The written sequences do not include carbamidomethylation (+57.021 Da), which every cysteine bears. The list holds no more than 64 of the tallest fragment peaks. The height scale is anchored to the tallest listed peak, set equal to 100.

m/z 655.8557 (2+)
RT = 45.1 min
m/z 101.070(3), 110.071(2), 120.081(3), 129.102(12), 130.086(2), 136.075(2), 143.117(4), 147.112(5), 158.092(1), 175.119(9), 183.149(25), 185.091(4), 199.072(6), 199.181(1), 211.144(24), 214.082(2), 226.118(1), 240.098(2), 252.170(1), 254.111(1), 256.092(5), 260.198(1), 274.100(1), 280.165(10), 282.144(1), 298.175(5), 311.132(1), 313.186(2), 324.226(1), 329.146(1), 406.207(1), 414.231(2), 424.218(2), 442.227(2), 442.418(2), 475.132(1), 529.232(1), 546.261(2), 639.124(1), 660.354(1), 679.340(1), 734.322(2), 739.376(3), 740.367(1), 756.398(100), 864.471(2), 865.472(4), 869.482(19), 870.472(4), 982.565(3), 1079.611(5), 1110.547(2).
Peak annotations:
756.398,y_6
183.149,internal PI-CO
211.144,internal PI
869.482,y_7
280.165,internal SPI-H2O
175.119,y_1
298.175,internal SPI
1079.611,y_9
185.091,internal SP
101.070,immonium Q
739.376,y_6-NH3
982.565,y_8
546.261,y_4
214.082,b_3-H2O
424.218,b_5-H2O
414.231,a_5
442.227,b_5
158.092,y_1-NH3
529.232,y_4-NH3
329.146,b_4
311.132,b_4-H2O
324.226,internal PII
Rank 1: GSSPIIPLNQER
Assignment confidence: very strong
Modified residues: none | Precursor error: -1.7 ppm | Bond coverage: 6 of 11 | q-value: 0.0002 | Precursor neutral mass: 1309.697 Da | Stretches of unproven order: G1-S3, P7-L8, N9-E11

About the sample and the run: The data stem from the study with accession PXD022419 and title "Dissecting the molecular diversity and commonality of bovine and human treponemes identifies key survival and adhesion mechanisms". Sample details: material: cell pellet. The peptides result from digestion with trypsin. Instrument used: Q Exactive.